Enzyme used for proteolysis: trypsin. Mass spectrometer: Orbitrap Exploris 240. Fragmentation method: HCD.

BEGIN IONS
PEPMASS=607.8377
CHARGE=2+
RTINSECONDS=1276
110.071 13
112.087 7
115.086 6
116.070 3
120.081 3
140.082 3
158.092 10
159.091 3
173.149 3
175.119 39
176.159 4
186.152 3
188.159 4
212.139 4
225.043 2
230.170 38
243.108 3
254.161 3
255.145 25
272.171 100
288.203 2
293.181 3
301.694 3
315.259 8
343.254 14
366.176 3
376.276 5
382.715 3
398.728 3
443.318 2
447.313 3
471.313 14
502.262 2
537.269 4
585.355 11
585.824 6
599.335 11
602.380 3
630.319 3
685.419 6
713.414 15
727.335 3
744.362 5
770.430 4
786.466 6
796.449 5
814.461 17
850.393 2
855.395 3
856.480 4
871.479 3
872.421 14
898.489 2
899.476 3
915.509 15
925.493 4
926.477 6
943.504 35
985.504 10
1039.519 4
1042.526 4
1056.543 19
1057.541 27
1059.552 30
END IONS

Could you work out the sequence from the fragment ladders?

The precursor ion (m/z 607.8377, charge 2+) has a neutral mass of 1213.661 Da.

y series from the C-terminal end, starting value H2O + H+ (19.018):
y1 175.119: +156.101 = R
y2 272.171: +97.052 = P
y4 502.262: +230.091 = a mass that would fit E + T, or M + V
y5 630.319: +128.057 = Q
y6 744.362: +114.043 = N
y7 872.421: +128.059 = Q
From the final y ion to the whole peptide (MH+): 342.25 = L/I with the terminal +229.16

Reading from the N-terminal end, the b series starts at a proton (1.007):
b1 343.254: +342.247 = L/I with the terminal +229.16
b2 471.313: +128.059 = Q
b3 585.355: +114.042 = N
b4 713.414: +128.059 = Q
b5 814.461: +101.047 = T
b6 943.504: +129.043 = E
Last b ion to whole peptide (MH+, less water): 253.15 = a mass that would fit P + R

The peptide that matches is [TMT6plex]-LQNQTEPR, with a calculated mass of 1213.662 Da. The steps do not tell L from I, so the letters chosen there are not shown by the ladders.

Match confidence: 0.99
Annotated peaks:
y1 175.119
y2 272.171
y4 502.262
y5 630.319
y6 744.362
y7 872.421
b1 343.254
b2 471.313
b3 585.355
b4 713.414
b5 814.461
b6 943.504
y1-17 158.092
y2-18 254.161
y2-17 255.145
y6-17 727.335
y7-17 855.395
b5-18 796.449
b6-18 925.493
b6-17 926.477
a1 315.259
a2 443.318
a4 685.419
a5 786.466
a6 915.509
internal-QN 243.108
imm R-17 112.087
whole tag 230.170